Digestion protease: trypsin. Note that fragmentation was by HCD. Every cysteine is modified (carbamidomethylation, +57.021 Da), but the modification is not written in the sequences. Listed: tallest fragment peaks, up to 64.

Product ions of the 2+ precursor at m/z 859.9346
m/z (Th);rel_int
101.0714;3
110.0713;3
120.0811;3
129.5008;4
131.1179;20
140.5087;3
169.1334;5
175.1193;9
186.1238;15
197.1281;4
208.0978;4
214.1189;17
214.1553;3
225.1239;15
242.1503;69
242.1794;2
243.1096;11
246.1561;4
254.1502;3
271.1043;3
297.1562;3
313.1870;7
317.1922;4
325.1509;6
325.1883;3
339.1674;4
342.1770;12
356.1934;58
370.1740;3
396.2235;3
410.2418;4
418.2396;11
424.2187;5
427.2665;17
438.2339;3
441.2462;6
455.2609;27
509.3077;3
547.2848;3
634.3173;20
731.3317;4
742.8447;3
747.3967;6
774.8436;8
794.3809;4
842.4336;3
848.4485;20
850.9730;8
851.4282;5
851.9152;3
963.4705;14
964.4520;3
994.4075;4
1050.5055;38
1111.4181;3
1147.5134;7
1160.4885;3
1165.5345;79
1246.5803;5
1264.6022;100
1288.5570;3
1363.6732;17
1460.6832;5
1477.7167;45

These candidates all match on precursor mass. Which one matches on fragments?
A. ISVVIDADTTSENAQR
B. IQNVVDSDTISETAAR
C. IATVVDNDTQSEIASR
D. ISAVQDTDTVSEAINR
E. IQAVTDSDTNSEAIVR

B
Matches among the b and y ions: 1 for A, 17 for B, 1 for C, 2 for D and 4 for E.

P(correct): 0.99
Annotated peaks: 1264.6022 y12 | 1165.5345 y11 | 242.1503 b2 | 356.1934 b3 | 1477.7167 y14 | 1050.5055 y10 | 455.2609 b4 | 848.4485 y8 | 634.3173 y6 | 214.1189 internal NV | 1363.6732 y13 | 427.2665 a4 | 186.1238 internal NV-CO | 225.1239 b2-NH3 | 963.4705 y9 | 342.1770 internal QNV | 243.1096 internal QN | 418.2396 y4 | 175.1193 y1 | 313.1870 internal NVV | 1147.5134 y11-H2O | 747.3967 y7 | 441.2462 internal QNVV | 1460.6832 y14-NH3 | 794.3809 y15-H2O++ | 317.1922 y3 | 246.1561 y2 | 339.1674 b3-NH3 | 547.2848 y5 | 214.1553 a2 | 438.2339 b4-NH3 | 101.0714 Q immonium